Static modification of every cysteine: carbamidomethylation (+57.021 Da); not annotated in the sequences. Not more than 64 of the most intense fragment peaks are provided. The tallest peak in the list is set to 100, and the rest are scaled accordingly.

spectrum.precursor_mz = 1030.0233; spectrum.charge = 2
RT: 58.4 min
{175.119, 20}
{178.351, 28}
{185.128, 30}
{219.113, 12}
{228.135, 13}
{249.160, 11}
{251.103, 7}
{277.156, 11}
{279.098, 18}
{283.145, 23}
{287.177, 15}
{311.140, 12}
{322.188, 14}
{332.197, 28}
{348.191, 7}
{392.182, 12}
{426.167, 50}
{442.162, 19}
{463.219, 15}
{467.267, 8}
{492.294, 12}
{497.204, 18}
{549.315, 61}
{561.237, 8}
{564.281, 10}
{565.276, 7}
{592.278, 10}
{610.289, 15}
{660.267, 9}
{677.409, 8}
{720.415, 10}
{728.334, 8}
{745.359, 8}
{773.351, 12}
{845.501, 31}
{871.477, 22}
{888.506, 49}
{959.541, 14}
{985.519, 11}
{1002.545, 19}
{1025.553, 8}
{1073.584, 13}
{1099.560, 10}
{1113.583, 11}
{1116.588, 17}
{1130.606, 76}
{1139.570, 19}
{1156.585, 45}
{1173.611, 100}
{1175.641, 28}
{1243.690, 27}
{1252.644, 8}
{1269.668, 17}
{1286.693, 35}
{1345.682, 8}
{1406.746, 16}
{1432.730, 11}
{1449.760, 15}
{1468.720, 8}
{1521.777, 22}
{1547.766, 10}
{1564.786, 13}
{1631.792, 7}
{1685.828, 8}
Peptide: LAFYDYIGNNPAK[Carbamyl]GGLFR
ID confidence: 0.90
PTMs: carbamylation on K13
Monoisotopic mass: 2058.0323 Da
Mass error: -0.1 ppm
Share of listed intensity explained: 65%
Source protein: Photosystem II CP47 reaction center protein (psbB, P56777)
Taxon: Arabidopsis thaliana
Residues whose order the peaks leave open: L1-A2, P11-A12, G15-L16
Explained peaks:
{175.119, 20} [y1]
{178.351, 28} [unassigned]
{185.128, 30} [b2]
{219.113, 12} [internal-AF]
{228.135, 13} [internal-GGL]
{249.160, 11} [internal-YI-CO]
{251.103, 7} [internal-YD-CO]
{277.156, 11} [internal-YI]
{279.098, 18} [internal-YD]
{283.145, 23} [internal-FY-CO]
{287.177, 15} [unassigned]
{311.140, 12} [internal-FY]
{322.188, 14} [y2]
{332.197, 28} [b3]
{348.191, 7} [unassigned]
{392.182, 12} [internal-DYI]
{426.167, 50} [internal-FYD]
{442.162, 19} [internal-YDY]
{463.219, 15} [unassigned]
{467.267, 8} [unassigned]
{492.294, 12} [y4]
{497.204, 18} [internal-AFYD]
{549.315, 61} [y5]
{561.237, 8} [unassigned]
{564.281, 10} [unassigned]
{565.276, 7} [unassigned]
{592.278, 10} [b5-H2O]
{610.289, 15} [b5]
{660.267, 9} [unassigned]
{677.409, 8} [unassigned]
{720.415, 10} [y6]
{728.334, 8} [unassigned]
{745.359, 8} [a6]
{773.351, 12} [b6]
{845.501, 31} [unassigned]
{871.477, 22} [y8-NH3]
{888.506, 49} [y8]
{959.541, 14} [unassigned]
{985.519, 11} [y9-NH3]
{1002.545, 19} [y9]
{1025.553, 8} [unassigned]
{1073.584, 13} [unassigned]
{1099.560, 10} [y10-NH3]
{1113.583, 11} [unassigned]
{1116.588, 17} [y10]
{1130.606, 76} [unassigned]
{1139.570, 19} [unassigned]
{1156.585, 45} [y11-NH3]
{1173.611, 100} [y11]
{1175.641, 28} [unassigned]
{1243.690, 27} [unassigned]
{1252.644, 8} [unassigned]
{1269.668, 17} [y12-NH3]
{1286.693, 35} [y12]
{1345.682, 8} [unassigned]
{1406.746, 16} [unassigned]
{1432.730, 11} [y13-NH3]
{1449.760, 15} [y13]
{1468.720, 8} [unassigned]
{1521.777, 22} [unassigned]
{1547.766, 10} [y14-NH3]
{1564.786, 13} [y14]
{1631.792, 7} [unassigned]
{1685.828, 8} [unassigned]

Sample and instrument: Species: Arabidopsis thaliana. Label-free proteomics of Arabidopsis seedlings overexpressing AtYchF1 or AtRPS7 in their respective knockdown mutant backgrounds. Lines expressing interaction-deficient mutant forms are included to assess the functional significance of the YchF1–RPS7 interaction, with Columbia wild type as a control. Sample details: material: whole seedlings; time: 11 days old. Digest: trypsin. Tandem mass spectra were obtained on Orbitrap Fusion Lumos by means of HCD fragmentation.